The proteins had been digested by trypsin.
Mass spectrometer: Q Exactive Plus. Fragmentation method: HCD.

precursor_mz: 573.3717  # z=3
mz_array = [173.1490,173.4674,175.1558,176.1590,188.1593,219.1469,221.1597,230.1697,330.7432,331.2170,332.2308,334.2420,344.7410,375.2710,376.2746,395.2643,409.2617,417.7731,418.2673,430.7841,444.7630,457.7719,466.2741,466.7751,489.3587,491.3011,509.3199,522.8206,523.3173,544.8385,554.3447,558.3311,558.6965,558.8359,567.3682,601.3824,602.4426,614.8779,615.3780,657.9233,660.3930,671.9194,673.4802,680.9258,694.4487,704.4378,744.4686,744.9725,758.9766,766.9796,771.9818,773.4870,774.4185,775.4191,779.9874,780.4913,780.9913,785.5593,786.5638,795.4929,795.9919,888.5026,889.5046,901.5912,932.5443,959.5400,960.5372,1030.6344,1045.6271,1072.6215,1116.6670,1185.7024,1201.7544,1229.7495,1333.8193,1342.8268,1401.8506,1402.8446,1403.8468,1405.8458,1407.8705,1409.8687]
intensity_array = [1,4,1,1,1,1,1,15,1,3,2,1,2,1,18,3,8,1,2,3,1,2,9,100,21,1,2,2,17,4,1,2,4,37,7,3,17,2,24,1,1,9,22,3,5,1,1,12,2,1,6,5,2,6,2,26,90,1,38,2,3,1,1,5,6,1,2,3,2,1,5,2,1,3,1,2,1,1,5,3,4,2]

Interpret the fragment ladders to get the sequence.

Neutral precursor mass: 1717.093 Da, from m/z 573.3717 at charge 3+.

From a start of water plus a proton (19.018), the y ions read from the C-terminal end:
y1 376.2746: +357.2568 = K(+229.16)
y2 489.3587: +113.0841 = L/I
y3 602.4426: +113.0839 = L/I
y4 673.4802: +71.0376 = A
y5 786.5638: +113.0836 = L/I
y6 901.5912: +115.0274 = D
y7 1030.6344: +129.0432 = E
Going from the last y ion to the whole peptide (MH+): 687.47 = a gap that may be K(+229.16) + T, after taking off the terminal +229.16 (this step gives no order)

b series, reading in from the N-terminus, initial value a proton (1.007):
b1 331.2170: +330.2097 = T with the terminal +229.16
b? 932.5443: +601.3273 = unidentified residues
b? 1045.6271: +113.0828 = L/I
b? 1116.6670: +71.0399 = A
b? 1229.7495: +113.0825 = L/I
b? 1342.8268: +113.0773 = L/I
The whole peptide (MH+ - H2O) lies 357.26 above the last b ion, matching K(+229.16)

Given the precursor mass, the b ion at 331.2170 and the y ion at 1030.6344 break bonds that are 357.26 apart: K(+229.16)

Answer: the peptide is [TMT6plex]-TK[TMT6plex]EDIALLK[TMT6plex], with calculated mass 1717.096 Da. The ladders do not distinguish L from I.

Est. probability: 99%
Labelled peaks:
376.2746,y1
489.3587,y2
602.4426,y3
673.4802,y4
786.5638,y5
901.5912,y6
1030.6344,y7
694.4487,y8^2
331.2170,b1
344.7410,b2^2
409.2617,b3^2
932.5443,b4
466.7751,b4^2
1045.6271,b5
523.3173,b5^2
1116.6670,b6
558.8359,b6^2
1229.7495,b7
615.3780,b7^2
1342.8268,b8
671.9194,b8^2
457.7719,b4-18^2
1201.7544,a7
567.3682,p-18^3
230.1697,cleaved tag